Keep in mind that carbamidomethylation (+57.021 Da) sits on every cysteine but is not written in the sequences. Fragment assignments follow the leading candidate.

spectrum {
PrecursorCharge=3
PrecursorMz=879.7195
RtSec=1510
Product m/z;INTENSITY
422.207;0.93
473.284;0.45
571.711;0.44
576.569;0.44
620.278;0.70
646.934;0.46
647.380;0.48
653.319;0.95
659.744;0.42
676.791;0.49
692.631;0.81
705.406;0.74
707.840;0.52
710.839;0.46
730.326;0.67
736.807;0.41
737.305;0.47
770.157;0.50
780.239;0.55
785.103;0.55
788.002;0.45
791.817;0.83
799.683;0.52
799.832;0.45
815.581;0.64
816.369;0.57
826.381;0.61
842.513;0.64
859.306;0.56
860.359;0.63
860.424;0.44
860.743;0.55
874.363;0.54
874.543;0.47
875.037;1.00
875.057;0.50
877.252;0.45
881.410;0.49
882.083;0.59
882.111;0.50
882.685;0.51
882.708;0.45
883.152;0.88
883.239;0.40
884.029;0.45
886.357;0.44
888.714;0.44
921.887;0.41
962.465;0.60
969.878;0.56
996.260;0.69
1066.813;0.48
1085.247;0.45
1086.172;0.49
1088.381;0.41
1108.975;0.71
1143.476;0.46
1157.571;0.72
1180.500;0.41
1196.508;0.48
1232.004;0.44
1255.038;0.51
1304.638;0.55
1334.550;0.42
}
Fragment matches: 422.21 -> y4; 1304.64 -> y11; 1143.48 -> b19-NH3^2; 799.83 -> b13^2; 1180.50 -> b20^2
Candidate: RSDKGEEQCQDHQELDFISGMK, probability 60%
Measured neutral mass: 2636.137 Da

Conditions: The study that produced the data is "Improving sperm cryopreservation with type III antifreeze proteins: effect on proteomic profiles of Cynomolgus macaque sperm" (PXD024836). The study asks how antifreeze protein III (AFP III) protects cynomolgus macaque sperm during cryopreservation. Sperm proteomes of three groups were compared: fresh sperm, sperm frozen-thawed without AFP III, and sperm frozen-thawed with 0.1 µg/ml AFP III. Experimental condition: organism: Macaca fascicularis; material: sperm. Proteins were subjected to digestion with trypsin. Instrument for these spectra: timsTOF Pro.